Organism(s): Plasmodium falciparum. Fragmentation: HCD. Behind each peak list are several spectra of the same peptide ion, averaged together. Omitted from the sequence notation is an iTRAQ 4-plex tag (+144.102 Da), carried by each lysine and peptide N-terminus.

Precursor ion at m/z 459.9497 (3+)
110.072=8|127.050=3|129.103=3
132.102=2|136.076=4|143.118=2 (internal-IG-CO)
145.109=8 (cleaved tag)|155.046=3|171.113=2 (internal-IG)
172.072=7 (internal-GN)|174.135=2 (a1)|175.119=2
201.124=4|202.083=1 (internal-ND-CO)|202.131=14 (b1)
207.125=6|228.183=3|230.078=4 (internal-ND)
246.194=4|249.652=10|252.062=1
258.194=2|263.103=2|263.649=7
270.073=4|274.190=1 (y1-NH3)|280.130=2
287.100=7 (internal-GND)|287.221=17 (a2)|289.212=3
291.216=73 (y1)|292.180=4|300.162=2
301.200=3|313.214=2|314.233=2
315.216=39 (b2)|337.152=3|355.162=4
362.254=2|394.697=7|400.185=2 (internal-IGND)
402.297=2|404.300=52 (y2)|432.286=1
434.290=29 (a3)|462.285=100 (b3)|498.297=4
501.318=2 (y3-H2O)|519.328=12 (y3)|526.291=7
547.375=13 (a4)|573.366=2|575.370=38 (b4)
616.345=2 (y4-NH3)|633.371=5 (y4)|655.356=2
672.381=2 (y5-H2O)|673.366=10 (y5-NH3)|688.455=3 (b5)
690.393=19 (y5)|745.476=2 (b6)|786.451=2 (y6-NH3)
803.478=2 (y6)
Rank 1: GIFIIGNDLK
Reliability: firm
Other candidates: none found
Modifications: only the fixed ones | Formula: C59[13C]6H108N14[15N]2O16 | Theoretical neutral mass: 1376.8271 Da | Intensity explained: 80% | Protein match: Inositol-3-phosphate synthase 1 (INO1, Q8I3Y8) | Protein positions: 320-329 | Order not fixed by the main ion series: none